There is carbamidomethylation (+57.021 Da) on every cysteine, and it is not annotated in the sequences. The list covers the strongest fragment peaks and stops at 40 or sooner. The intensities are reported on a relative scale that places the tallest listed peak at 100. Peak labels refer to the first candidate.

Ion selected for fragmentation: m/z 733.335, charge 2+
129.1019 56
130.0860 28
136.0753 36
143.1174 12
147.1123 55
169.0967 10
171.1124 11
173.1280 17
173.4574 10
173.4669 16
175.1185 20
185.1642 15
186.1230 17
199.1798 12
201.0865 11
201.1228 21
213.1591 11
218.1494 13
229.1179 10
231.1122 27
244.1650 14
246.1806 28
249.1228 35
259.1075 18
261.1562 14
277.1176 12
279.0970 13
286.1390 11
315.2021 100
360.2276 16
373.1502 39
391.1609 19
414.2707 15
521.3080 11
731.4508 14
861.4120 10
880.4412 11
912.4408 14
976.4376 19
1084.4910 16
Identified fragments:
  147.11 y1
  218.15 y2
  315.20 y3
  414.27 y4
  861.41 y8
  976.44 y9
  277.12 b2
  391.16 b3
  129.10 y1-H2O
  130.09 y1-NH3
  201.12 y2-NH3
  912.44 y9-CH4SO
  259.11 b2-H2O
  373.15 b3-H2O
  249.12 a2
  169.10 internal PA
  229.12 internal EV
  286.14 internal GEV
Peptide call: EFNVDNM(ox)GEVPAK
Assignment confidence: very high
Could also be: none found
Formula: C62H96N16O23S | Matched intensity: 58% | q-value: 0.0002 | Observed mass: 1464.655 Da

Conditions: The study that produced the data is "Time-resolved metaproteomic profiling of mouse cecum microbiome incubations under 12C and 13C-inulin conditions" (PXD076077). Digestion protease: trypsin. Run on Orbitrap Fusion, fragmented with HCD.